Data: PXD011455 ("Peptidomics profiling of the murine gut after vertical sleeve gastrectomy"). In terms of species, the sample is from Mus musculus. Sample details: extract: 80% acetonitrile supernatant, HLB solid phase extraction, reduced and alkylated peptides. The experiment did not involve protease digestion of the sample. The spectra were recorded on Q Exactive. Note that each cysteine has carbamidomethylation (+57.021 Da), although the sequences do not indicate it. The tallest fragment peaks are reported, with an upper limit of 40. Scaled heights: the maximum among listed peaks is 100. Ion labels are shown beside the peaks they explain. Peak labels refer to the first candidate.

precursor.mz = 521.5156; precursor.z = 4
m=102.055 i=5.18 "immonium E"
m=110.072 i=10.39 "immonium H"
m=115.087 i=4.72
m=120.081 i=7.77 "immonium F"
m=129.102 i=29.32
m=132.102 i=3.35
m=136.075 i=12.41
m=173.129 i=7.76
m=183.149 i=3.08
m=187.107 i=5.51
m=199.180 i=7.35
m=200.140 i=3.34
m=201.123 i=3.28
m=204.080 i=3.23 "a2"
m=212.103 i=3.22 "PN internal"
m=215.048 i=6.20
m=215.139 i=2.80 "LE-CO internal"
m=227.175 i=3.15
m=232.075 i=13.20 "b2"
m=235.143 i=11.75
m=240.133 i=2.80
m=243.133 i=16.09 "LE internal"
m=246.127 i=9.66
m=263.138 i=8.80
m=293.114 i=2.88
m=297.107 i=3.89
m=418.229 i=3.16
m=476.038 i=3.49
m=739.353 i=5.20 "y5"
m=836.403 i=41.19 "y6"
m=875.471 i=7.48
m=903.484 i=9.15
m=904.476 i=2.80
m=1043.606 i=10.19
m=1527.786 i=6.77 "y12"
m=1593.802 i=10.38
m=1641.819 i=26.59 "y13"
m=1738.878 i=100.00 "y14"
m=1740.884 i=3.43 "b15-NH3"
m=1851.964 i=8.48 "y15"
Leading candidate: ACLPNLERVGHPKERCF
Conf.: 0.90
Mods: only the fixed ones
Calculated monoisotopic mass: 2082.0251 Da
Precursor error: +3.9 ppm
Intensity explained: 59%
Protein match: NADH-cytochrome b5 reductase 3 (Cyb5r3, Q9DCN2)
Position in protein: 283-299
Neutral mass: 2082.033 Da